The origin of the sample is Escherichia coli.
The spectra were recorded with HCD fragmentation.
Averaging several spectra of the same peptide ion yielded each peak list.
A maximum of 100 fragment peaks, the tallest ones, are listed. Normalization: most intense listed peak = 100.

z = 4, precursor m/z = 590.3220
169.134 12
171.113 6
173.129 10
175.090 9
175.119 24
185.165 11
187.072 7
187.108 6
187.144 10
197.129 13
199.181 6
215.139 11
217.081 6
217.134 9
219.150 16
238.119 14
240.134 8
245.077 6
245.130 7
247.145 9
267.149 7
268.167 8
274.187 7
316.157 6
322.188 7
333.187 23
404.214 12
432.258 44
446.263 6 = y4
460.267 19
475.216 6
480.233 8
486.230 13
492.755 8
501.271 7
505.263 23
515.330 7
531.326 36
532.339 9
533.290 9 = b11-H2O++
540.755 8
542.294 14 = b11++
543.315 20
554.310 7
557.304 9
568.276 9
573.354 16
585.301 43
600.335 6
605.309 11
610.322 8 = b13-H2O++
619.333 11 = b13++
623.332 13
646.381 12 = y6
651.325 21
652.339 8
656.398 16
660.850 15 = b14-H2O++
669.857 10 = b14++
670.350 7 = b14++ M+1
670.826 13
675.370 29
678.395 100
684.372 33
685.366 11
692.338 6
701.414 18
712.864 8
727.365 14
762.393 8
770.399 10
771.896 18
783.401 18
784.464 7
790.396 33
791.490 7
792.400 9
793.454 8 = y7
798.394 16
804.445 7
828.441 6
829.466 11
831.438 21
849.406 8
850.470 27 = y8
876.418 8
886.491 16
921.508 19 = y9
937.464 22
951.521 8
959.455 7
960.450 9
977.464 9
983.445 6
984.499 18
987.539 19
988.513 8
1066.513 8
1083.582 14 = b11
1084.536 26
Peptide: KSLTSHLASGTPGTVAGFSLALDK, probability 90%
Mods: none
Formula: C104H172N28O34
Share of listed intensity explained: 12%
Organism: Escherichia coli